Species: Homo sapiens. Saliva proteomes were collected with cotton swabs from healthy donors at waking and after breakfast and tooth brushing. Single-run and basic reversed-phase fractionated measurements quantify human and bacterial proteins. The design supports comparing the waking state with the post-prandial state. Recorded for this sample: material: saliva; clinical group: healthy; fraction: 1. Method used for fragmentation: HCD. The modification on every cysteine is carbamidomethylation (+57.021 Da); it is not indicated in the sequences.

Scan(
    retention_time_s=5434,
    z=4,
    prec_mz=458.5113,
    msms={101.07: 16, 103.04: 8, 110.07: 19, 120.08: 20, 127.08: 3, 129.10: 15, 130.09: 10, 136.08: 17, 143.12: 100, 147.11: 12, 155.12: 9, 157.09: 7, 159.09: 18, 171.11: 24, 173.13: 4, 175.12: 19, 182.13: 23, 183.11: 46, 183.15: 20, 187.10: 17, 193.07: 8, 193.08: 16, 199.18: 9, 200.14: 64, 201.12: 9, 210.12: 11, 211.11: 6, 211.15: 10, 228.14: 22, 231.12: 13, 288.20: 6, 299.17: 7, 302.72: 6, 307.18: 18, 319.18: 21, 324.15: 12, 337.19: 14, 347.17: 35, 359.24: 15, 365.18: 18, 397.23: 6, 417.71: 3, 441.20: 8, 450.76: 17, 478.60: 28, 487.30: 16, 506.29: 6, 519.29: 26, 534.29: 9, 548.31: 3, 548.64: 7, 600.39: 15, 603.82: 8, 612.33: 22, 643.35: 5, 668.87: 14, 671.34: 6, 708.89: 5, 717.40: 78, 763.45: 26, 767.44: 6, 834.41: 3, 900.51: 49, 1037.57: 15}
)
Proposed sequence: AVQVPLWHHYLQAIR, 99%
Modified residues: none | Monoisotopic mass: 1830.0053 Da | Precursor error: +5.9 ppm | Source protein: Protein mab-21-like 4 (MAB21L4, Q08AI8) | Position in protein: 12-26 | Precursor neutral mass: 1830.016 Da
Explained peaks:
immonium Q 101.07
immonium H 110.07
immonium Y 136.08
a2 143.12
immonium W 159.09
b2 171.11
y1 175.12
int. PL-CO 183.15
int. VQ-CO 200.14
int. PL 211.15
int. VQ 228.14
y2 288.20
b3 299.17
int. WH 324.15
y3 359.24
int. PLW 397.23
y7++ 450.76
y11+++ 478.60
y4 487.30
y8++ 519.29
int. PLWH 534.29
y5 600.39
y9-NH3++ 603.82
y9++ 612.33
y10++ 668.87
int. PLWHH 671.34
y11-NH3++ 708.89
y11++ 717.40
y6 763.45
int. PLWHHY 834.41
y7 900.51
y8 1037.57